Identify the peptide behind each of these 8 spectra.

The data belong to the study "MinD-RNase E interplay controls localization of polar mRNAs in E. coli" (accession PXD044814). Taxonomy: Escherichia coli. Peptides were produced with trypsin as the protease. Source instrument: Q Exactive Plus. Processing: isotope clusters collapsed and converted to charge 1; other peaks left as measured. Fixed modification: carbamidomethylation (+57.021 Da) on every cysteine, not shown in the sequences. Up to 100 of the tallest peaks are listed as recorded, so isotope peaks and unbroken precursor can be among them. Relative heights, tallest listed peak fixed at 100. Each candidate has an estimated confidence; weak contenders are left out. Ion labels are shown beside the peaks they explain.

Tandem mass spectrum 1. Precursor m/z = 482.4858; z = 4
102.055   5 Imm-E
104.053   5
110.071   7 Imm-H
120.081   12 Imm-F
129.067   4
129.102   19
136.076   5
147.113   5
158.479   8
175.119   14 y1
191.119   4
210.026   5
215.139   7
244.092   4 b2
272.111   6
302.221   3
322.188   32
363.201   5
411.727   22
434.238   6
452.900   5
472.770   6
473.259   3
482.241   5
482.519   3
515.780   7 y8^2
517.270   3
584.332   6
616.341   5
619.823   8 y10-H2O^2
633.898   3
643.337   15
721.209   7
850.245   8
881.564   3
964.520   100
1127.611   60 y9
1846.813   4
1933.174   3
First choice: NEANNQEPFWLHSGKR, 90%

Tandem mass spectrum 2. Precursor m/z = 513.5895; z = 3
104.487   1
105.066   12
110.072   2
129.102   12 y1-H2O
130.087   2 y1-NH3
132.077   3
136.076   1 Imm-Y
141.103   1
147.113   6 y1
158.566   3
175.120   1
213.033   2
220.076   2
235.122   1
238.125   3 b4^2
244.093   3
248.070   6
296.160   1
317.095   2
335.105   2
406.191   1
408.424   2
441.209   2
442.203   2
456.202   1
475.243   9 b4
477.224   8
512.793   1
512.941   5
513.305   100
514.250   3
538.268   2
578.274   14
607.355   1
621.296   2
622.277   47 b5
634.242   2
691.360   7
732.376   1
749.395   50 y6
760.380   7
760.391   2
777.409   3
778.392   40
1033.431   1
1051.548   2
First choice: RNFGM(ox)PAPEGYRK, 90%

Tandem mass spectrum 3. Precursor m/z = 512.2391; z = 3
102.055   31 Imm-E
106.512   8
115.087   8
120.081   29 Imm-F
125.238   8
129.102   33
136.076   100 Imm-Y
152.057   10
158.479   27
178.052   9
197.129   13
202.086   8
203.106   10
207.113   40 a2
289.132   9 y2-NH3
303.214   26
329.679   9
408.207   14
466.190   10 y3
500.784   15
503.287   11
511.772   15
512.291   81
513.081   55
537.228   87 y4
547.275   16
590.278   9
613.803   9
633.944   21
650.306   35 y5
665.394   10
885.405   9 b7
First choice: SFKTEYELACMR, 90%

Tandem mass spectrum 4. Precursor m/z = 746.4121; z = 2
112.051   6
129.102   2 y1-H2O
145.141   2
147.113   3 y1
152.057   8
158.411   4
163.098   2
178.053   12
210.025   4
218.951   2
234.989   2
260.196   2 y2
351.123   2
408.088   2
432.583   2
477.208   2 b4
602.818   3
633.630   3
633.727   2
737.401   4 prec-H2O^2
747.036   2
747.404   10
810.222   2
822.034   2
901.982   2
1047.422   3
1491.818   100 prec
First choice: (pyro)-QLDHGQKVTELLK, 90%

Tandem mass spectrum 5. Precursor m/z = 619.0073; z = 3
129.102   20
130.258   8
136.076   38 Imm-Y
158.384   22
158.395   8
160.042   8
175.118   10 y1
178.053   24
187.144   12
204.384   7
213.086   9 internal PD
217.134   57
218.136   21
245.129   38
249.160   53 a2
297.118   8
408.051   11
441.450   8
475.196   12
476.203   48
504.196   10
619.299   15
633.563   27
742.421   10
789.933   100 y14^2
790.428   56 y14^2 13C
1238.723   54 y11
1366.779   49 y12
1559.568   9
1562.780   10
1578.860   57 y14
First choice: LYPDQPVEVLAADLRR, 90%

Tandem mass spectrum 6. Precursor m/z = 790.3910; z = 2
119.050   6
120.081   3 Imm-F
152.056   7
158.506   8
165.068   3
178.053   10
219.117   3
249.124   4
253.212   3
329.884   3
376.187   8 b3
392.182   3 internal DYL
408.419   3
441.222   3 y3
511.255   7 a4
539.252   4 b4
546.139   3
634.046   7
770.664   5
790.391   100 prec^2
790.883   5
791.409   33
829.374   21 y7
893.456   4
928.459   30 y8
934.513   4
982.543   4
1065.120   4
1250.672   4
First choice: IFDYLVSSDVEHR, 90%

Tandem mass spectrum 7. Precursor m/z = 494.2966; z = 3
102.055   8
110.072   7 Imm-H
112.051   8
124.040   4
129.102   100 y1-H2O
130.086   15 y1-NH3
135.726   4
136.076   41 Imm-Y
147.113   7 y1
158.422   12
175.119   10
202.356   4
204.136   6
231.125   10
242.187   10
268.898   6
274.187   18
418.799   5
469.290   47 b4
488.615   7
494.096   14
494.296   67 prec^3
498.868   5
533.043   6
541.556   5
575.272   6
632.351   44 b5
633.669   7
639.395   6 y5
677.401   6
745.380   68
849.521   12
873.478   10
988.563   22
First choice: RQLAYPINKLHK, 90%

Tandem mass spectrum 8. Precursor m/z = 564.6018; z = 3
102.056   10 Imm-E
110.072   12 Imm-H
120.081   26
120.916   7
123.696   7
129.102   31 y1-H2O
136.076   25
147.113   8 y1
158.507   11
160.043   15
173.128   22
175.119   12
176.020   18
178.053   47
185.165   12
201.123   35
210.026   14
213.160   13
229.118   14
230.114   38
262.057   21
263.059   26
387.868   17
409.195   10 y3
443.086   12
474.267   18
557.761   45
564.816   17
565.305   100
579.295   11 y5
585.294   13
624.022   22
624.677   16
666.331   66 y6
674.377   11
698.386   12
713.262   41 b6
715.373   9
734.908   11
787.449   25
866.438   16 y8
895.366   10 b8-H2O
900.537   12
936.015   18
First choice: HCQETGLSLSGLMMK, 90%